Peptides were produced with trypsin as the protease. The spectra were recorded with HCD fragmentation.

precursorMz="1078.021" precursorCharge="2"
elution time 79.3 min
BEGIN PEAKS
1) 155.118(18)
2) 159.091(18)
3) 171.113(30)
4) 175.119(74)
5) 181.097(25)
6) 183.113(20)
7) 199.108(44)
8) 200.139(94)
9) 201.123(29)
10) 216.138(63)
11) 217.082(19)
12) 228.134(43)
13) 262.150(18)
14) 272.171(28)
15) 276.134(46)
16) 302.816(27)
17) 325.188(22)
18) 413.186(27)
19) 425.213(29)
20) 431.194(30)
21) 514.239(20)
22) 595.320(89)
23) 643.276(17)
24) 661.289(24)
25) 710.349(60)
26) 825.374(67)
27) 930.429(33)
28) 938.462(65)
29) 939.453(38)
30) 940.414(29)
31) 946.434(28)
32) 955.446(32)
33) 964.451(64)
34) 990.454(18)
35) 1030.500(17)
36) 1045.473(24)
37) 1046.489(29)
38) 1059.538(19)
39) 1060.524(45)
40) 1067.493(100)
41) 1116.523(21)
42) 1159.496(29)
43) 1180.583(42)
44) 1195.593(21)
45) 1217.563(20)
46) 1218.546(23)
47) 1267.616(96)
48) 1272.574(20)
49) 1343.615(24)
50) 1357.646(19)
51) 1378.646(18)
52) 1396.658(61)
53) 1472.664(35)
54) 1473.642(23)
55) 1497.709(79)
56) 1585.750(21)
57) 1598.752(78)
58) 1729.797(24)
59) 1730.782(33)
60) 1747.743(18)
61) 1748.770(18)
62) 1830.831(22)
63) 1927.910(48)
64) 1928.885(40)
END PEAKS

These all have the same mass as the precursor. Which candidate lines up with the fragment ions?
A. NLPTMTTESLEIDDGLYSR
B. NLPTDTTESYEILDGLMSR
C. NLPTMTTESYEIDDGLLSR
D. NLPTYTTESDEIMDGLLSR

The peptide is NLPTMTTESLEIDDGLYSR (A).

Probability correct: 0.90
Peak labels: 175.119: y1, 262.150: y2, 425.213: y3, 595.320: y5, 710.349: y6, 825.374: y7, 938.462: y8, 1067.493: y9, 1180.583: y10, 1267.616: y11, 1396.658: y12, 1497.709: y13, 1598.752: y14, 1729.797: y15, 1830.831: y16, 1927.910: y17, 964.451: y17^2, 228.134: b2, 325.188: b3, 1217.563: b11, 1378.646: y12-18, 955.446: y17-18^2, 200.139: a2, 171.113: GL internal, 181.097: PT-18 internal, 183.113: SL-18 internal, 199.108: PT internal, 201.123: SL internal, 217.082: ES internal, 431.194: PTMT internal, 661.289: PTMTTE internal